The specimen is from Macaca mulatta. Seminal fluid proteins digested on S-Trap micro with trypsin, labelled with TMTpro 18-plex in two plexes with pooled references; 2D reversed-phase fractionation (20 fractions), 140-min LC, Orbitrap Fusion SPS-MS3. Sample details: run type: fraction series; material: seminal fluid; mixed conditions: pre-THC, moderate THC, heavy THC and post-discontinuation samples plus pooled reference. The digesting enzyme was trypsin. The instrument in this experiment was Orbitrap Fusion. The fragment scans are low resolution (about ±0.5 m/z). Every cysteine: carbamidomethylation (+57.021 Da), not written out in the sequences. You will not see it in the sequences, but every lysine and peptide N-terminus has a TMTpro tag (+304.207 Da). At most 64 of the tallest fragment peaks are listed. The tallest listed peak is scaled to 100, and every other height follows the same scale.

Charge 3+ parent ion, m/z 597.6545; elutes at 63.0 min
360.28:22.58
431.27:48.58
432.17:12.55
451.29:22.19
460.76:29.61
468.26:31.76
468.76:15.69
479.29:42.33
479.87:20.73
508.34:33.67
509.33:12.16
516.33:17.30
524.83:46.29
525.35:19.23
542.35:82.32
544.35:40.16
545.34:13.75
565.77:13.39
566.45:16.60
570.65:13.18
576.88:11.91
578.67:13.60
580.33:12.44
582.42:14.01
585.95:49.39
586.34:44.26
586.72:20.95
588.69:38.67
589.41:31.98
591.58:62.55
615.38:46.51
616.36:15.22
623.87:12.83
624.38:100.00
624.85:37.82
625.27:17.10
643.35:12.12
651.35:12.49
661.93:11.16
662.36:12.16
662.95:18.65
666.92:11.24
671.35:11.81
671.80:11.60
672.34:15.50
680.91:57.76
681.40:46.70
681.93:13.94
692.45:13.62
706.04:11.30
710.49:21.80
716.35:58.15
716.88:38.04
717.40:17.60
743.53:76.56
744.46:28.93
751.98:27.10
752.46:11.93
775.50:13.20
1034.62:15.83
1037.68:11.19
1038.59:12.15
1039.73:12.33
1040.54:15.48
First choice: ASPTNCIQAIAANR
Match confidence: 99%
Runners-up: none
PTMs: only the fixed ones
Calculated mass: 1789.9430 Da
Error: -0.7 ppm
Share of listed intensity explained: 43%
Peak identities: 624.38 b9(2+); 542.35 b3-18; 743.53 y7; 716.35 b11(2+); 680.91 b10(2+); 431.27 y4; 615.38 y6; 524.83 b7(2+); 544.35 y5; 588.69 b8(2+); 744.46 y7 M+1; 751.98 b12(2+); 360.28 y3; 545.34 y5 M+1; 565.77 y10(2+); 775.50 b5; 432.17 y4 M+1